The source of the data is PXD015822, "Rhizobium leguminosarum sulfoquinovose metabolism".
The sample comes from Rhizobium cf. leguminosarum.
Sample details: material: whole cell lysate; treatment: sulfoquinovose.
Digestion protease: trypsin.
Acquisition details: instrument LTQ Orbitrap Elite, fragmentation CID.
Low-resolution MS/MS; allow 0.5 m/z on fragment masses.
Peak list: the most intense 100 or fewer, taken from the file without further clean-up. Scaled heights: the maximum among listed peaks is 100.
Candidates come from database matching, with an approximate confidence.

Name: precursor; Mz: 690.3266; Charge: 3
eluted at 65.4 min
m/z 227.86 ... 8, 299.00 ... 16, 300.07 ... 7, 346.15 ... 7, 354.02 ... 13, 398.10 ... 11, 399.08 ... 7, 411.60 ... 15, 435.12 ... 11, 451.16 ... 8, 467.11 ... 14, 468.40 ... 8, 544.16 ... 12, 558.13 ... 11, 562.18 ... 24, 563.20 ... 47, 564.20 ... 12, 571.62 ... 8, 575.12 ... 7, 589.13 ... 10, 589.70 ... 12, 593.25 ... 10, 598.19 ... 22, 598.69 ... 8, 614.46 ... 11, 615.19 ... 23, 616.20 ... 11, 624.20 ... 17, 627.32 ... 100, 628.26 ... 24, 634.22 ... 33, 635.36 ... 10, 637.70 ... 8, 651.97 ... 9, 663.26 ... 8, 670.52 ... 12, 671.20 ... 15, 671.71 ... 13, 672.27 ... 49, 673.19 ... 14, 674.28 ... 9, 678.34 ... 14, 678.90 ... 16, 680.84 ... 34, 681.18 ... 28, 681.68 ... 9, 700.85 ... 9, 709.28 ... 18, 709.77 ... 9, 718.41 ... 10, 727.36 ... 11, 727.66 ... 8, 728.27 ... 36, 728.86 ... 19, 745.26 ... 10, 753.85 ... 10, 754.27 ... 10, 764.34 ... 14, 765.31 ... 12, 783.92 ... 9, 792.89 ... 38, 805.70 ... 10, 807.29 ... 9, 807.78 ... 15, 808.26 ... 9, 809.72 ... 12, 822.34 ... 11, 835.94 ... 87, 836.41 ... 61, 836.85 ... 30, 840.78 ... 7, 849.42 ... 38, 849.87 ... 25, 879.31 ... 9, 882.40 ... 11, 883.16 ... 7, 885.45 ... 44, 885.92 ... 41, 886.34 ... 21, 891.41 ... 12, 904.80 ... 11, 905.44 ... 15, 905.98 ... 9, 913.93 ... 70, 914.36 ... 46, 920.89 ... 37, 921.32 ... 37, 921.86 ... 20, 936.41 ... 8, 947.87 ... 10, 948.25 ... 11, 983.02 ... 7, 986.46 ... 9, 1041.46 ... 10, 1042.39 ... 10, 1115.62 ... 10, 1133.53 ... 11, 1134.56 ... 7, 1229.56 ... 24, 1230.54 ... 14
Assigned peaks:
  435.12 y3 +M(+15.99)LR
  563.20 y4 +Q
  634.22 y5 +A
  346.15 y6^2 +G
  822.34 y7 +M
  936.41 y8 +N
  671.20 y11^2 +KFE
  728.27 y12^2 +D
  792.89 y13^2 +E
  849.42 y14^2 +L
  913.93 y15^2 +E
  614.46 b5
  1133.53 b9
  624.20 b10^2 +N
  718.41 b12^2 +MG
  753.85 b13^2 +A
  891.41 b15^2 +QM(+15.99)
  948.25 b16^2 +L
  680.84 b11-H2O^2
  564.20 y4+i
  635.36 y5+i
  1134.56 b9+i
Candidate: EIELEDKFENMGAQM(+15.99)LR (99%)
Modifications: oxidation on M15
Calculated monoisotopic mass: 2067.9605 Da
Matched intensity: 25%
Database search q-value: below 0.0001
Measured neutral mass: 2067.958 Da
Stretches of unproven order: E1-I2, K7-E9